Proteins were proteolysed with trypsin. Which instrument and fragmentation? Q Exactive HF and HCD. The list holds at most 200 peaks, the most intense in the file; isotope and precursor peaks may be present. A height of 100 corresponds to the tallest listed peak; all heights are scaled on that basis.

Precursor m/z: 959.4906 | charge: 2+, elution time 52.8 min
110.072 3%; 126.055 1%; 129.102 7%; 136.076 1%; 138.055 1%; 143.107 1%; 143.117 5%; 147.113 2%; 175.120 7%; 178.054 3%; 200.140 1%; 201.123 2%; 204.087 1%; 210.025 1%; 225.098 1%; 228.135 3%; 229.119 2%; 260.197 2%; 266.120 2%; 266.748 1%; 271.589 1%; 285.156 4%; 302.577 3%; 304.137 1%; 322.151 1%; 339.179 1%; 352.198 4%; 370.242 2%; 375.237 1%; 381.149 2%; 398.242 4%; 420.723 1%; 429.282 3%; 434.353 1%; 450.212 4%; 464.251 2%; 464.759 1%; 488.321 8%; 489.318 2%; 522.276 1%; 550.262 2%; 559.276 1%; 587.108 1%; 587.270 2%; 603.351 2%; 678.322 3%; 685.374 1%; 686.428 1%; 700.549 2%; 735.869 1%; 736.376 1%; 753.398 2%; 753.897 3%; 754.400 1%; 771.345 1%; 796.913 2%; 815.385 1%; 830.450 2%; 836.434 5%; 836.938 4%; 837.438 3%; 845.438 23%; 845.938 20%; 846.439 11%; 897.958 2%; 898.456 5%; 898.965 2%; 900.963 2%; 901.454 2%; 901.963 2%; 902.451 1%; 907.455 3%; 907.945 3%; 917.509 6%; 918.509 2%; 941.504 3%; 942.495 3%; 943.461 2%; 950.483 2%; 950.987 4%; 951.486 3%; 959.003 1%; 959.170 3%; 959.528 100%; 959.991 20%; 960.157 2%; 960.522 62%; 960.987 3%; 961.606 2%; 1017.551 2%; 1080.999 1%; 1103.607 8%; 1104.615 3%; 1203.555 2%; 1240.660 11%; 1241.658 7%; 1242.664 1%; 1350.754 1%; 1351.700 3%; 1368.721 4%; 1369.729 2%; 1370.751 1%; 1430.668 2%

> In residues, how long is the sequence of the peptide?
The peptide is 17 residues long.

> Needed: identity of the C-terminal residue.
R, that is, arginine.

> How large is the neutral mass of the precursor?
It is 1916.967 Da, since (m/z − 1.00728) × 2 gives that value.

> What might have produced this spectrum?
{"VEPSHQHSVSNIDLSLR": "99%"}

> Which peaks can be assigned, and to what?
{"110.072": "immonium H", "175.120": "y1", "200.140": "internal NI-CO", "201.123": "a2", "225.098": "internal SH", "228.135": "internal NI", "229.119": "b2", "322.151": "internal PSH", "375.237": "y3", "450.212": "internal PSHQ", "488.321": "y4", "550.262": "b5", "587.270": "internal PSHQH", "603.351": "y5", "678.322": "b6", "753.398": "y13^2", "753.897": "y13^2 isotope", "754.400": "y13^2 2nd isotope", "796.913": "y14^2", "815.385": "b7", "836.434": "y15-H2O^2", "836.938": "y15-H2O^2 isotope", "837.438": "y15-H2O^2 2nd isotope", "845.438": "y15^2", "845.938": "y15^2 isotope", "846.439": "y15^2 2nd isotope", "900.963": "y16-H2O^2", "917.509": "y8", "918.509": "y8 isotope", "950.483": "precursor-H2O^2", "950.987": "precursor-NH3^2", "951.486": "precursor-NH3^2 isotope", "1103.607": "y10", "1104.615": "y10 isotope", "1240.660": "y11", "1241.658": "y11 isotope", "1242.664": "y11 2nd isotope", "1351.700": "y12-NH3", "1368.721": "y12", "1369.729": "y12 isotope", "1430.668": "b13"}

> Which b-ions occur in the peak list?
b2, b5, b6, b7 and b13.

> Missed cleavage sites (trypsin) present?
It has none.

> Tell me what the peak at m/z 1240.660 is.
The signal at m/z 1240.660 corresponds to y11, namely the last 11 residues (HSVSNIDLSLR), charge 1+.